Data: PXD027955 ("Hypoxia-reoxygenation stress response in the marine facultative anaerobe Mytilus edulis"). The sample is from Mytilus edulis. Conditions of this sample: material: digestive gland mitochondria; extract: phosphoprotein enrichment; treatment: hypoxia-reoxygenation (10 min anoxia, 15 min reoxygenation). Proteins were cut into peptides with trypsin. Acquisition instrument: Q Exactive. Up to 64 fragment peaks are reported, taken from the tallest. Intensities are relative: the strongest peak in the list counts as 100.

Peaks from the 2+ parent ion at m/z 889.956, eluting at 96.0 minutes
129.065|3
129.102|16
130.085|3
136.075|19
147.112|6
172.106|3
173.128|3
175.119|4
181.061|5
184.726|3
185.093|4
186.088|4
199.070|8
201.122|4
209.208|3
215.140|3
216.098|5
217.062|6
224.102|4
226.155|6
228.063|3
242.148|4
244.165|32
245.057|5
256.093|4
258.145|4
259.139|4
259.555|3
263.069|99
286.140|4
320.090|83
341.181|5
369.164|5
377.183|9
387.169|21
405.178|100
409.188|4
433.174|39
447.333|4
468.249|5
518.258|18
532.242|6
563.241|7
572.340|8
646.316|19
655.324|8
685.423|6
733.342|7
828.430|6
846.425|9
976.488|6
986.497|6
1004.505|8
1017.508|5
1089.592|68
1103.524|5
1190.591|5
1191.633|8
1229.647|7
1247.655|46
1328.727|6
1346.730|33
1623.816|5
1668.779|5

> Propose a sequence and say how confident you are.
M(ox)DGIVGTPSGYIQSLPK
Confidence: 99%
Not ruled out: none found

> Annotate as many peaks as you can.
{"y1": 147.112, "y2": 244.165, "y5": 572.340, "y6": 685.423, "y10": 1089.592, "y12": 1247.655, "y13": 1346.730, "b2": 263.069, "b3": 320.090, "b4": 433.174, "b5": 532.242, "y1-18": 129.102, "y1-17": 130.085, "y2-18": 226.155, "y12-18": 1229.647, "y13-18": 1328.727, "b2-64": 199.070, "b2-18": 245.057, "b3-64": 256.093, "a4": 405.178, "int SL-28": 173.128, "int PS": 185.093, "int SL": 201.122, "int QS": 216.098, "int IQ": 242.148, "int VGT": 258.145, "int DGI": 286.140, "int PSGYI": 518.258, "int PSGYIQ": 646.316, "Y immonium": 136.075}